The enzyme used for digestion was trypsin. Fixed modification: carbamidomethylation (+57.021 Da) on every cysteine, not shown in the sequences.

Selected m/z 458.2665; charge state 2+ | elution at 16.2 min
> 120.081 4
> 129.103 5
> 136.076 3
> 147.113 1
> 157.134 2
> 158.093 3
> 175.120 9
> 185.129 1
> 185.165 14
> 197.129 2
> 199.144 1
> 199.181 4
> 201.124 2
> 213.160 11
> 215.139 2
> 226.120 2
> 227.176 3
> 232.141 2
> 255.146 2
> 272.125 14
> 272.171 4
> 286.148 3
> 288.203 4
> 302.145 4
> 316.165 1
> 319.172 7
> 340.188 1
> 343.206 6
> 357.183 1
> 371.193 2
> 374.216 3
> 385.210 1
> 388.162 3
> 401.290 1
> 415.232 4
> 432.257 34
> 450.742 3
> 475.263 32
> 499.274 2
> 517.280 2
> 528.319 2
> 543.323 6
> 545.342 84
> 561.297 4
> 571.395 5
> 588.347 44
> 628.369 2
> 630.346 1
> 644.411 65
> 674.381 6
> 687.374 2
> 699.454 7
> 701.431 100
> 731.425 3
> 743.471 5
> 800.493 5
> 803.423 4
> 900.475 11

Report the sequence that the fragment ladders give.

Precursor (2+) at m/z 458.2665: neutral mass 914.518 Da.

y ladder from the C-terminus, baseline water + proton = 19.018:
y1 175.120: +156.102 = R
y2 232.141: +57.021 = G
y3 319.172: +87.031 = S
y4 432.257: +113.085 = L/I
y5 545.342: +113.085 = L/I
y6 644.411: +99.069 = V
y7 743.471: +99.060 = V
From the final y ion to the whole peptide (MH+): 172.05 = possibly D + G

Series: b; read from: N-terminus; start: a proton (1.007):
b 272.125: +271.118 = possibly D + R
b 371.193: +99.068 = V

From these steps alone: [172.05 Da]VVLLSGR. L = Leu or Ile.

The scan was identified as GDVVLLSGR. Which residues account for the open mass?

172.05 = GD (calculated 172.048)
Whole peptide: calculated 914.519 Da, measured 914.518.

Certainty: high, 99%
Assigned peaks: y1 +R = 175.120, y2 +G = 232.141, y3 +S = 319.172, y4 +L = 432.257, y5 +L = 545.342, y6 +V = 644.411, y7 +V = 743.471, b3 +GDV = 272.125, b4 +V = 371.193, y1-NH3 = 158.093, y3-NH3 = 302.145, y4-NH3 = 415.232, y5-NH3 = 528.319, internal VL-CO = 185.165, internal VV = 199.144, internal LL-CO = 199.181, internal LS = 201.124, internal VL = 213.160, internal LL = 227.176